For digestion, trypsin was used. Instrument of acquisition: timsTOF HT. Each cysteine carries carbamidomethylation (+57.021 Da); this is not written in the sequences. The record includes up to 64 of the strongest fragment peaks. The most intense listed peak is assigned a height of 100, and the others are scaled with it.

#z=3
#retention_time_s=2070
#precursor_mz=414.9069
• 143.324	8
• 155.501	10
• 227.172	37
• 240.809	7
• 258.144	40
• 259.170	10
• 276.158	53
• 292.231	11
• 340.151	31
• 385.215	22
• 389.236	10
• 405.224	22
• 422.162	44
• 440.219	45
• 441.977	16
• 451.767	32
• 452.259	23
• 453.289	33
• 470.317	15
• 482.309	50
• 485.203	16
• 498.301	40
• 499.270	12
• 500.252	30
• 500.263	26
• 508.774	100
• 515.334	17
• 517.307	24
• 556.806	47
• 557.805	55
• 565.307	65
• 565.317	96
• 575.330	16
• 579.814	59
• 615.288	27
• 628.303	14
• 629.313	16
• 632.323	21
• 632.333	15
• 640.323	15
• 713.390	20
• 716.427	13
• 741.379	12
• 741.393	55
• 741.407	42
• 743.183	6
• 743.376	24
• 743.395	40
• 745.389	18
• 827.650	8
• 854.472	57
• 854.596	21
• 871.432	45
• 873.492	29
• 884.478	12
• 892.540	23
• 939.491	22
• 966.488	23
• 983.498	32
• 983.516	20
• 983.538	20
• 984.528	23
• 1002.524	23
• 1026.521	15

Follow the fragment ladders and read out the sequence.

A neutral mass of 1241.699 Da follows from the precursor at m/z 414.9069 with charge 3+.

Take water plus a proton (19.018) as the start and read the y series from the C-terminus:
y2 276.158: +257.140 = a gap that could be E + K, or R + T
y3 389.236: +113.078 = L/I
y4 517.307: +128.071 = Q
y5 632.323: +115.016 = D
Between the last y ion and the whole peptide (MH+): 610.38 = unidentified residues

We read the b series from the N-terminus, starting from a proton (1.007):
b2 227.172: +226.165 = perhaps L/I + L/I
b4 498.301: +271.129 = a gap that could be D + R
b ion 854.472: +356.171 = unidentified residues
The gap from the last b ion to the whole peptide (MH+, less water) is 370.22, which corresponds to unidentified residues

The complement of y 632.323 lies 113.09 from b 498.301: L/I

Sequence with mass gaps: [226.165 Da][271.129 Da]LDQL[257.140 Da]. Read L as L or I.

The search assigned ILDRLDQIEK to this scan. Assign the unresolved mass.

Gap 226.165 -> IL (226.168)
Gap 271.129 -> DR (271.128)
Gap 257.140 -> EK (257.138)
The peptide's calculated mass is 1241.698 Da.

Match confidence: near certain, 99%
Peak annotations:
508.774  y8(2+)
565.317  y9(2+)
854.472  b7
276.158  y2
556.806  y9-17(2+)
258.144  y2-18
498.301  b4
227.172  b2
615.288  y5-17
500.263  y4-17
517.307  y4
632.323  y5
884.478  y7-17
389.236  y3